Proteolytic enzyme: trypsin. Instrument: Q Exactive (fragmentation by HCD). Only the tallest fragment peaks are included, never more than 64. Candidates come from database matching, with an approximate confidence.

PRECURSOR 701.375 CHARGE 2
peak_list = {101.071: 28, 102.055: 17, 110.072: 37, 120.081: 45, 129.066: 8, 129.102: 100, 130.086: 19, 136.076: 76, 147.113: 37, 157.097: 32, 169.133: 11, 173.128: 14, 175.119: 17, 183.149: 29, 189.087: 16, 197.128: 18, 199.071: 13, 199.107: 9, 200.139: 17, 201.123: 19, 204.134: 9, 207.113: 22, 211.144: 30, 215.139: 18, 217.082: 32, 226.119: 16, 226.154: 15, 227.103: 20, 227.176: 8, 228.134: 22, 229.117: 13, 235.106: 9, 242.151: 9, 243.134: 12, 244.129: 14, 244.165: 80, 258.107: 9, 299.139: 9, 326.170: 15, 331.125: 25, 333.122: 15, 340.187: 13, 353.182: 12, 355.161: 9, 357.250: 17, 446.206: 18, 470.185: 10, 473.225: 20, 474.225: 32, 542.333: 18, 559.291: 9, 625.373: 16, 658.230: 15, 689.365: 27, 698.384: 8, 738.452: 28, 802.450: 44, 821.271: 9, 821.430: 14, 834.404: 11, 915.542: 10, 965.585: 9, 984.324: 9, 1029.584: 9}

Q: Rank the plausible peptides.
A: GVSENIIM[Oxidation]GQLPK
Posterior probability: 99%

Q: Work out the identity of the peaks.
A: Imm-Q at 101.071, Imm-E at 102.055, a2 at 129.102, y1-NH3 at 130.086, y1 at 147.113, b2 at 157.097, b3-H2O at 226.119, y2-H2O at 226.154, b3 at 244.129, y2 at 244.165, int(SEN) at 331.125, int(M[Oxidation]GQ) at 333.122, b4-H2O at 355.161, y3 at 357.250, int(IM[Oxidation]GQ) at 446.206, b5-NH3 at 470.185, y5 at 542.333, y6 at 689.365, y7-CH4SO at 738.452, y7 at 802.450, y8 at 915.542, y9-CH4SO at 965.585, y9 at 1029.584

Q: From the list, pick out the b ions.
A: b2 and b3.

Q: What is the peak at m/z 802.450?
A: m/z 802.450: y7, the last 7 residues (IMGQLPK), charge 1+.

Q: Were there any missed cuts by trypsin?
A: It has none.

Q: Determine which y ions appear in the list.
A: y1, y2, y3, y5, y6, y7, y8 and y9.